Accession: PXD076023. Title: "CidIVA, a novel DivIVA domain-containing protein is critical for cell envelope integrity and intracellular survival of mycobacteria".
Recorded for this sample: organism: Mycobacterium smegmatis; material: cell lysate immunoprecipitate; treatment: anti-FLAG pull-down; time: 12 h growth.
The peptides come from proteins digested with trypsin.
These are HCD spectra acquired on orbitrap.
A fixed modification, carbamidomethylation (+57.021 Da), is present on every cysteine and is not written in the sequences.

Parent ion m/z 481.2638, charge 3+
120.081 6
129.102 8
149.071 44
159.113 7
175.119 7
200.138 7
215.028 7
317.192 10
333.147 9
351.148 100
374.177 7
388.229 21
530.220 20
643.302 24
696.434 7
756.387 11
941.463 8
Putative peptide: EREDLLANLAAAR
Certainty: 99%
Other contenders: -
Modified residues: none; Formula: C60H104N20O21; Calculated monoisotopic mass: 1440.7685 Da; Explained intensity: 33%; Observed mass: 1440.770 Da; Residues the ladder does not order: E1-D4, A7-N8
Matched peaks: {"175.119": "y1", "317.192": "y3", "388.229": "y4", "530.220": "b4", "643.302": "b5", "756.387": "b6", "941.463": "b8"}